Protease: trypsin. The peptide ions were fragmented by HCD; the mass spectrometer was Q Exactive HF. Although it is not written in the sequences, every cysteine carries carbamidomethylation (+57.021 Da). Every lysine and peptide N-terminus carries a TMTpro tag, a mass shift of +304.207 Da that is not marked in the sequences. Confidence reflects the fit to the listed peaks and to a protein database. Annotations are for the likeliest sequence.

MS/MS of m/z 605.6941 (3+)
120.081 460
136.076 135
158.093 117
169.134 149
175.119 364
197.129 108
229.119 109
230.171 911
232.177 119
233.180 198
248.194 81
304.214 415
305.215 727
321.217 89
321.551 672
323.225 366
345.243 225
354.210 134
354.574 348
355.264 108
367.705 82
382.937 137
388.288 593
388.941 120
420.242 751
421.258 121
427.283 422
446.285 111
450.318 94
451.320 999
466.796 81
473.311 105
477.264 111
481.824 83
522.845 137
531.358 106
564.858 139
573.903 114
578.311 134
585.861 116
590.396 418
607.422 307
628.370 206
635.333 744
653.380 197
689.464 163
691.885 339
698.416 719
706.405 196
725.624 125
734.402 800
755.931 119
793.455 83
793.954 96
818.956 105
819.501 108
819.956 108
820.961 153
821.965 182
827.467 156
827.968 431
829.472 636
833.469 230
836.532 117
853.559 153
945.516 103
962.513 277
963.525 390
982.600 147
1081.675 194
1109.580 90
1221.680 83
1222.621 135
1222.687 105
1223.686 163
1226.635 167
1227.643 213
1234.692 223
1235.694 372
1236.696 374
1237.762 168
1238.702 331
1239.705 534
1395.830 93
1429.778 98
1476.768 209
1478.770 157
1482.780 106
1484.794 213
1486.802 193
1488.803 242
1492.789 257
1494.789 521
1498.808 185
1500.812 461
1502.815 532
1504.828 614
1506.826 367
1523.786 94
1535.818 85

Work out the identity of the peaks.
{"451.320": "y1 +K", "607.422": "y2 +R", "304.214": "y2 2+", "853.559": "y4 +FV", "427.283": "y4 2+", "982.600": "y5 +E", "1081.675": "y6 +V", "1237.762": "y8 +GV", "1395.830": "y10 +GT", "698.416": "y10 2+", "420.242": "b1 +D", "477.264": "b2 +G", "578.311": "b3 +T", "635.333": "b4 +G", "734.402": "b5 +V", "833.469": "b6 +V", "962.513": "b7 +E", "1109.580": "b8 +F", "590.396": "y2-NH3", "689.464": "y3-NH3", "836.532": "y4-NH3", "706.405": "a5", "120.081": "imm(F)", "305.215": "intact tag"}

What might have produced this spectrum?
DGTGVVEFVRK, high

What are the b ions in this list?
b1, b2, b3, b4, b5, b6, b7 and b8.

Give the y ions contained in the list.
y1, y2, y4, y5, y6, y8 and y10.

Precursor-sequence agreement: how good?
The calculated m/z equals 605.6922; accordingly, the error equals +3.2 ppm.

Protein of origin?
Serine/arginine-rich splicing factor 1 (Srsf1, Q6PDM2), residues 155 to 165.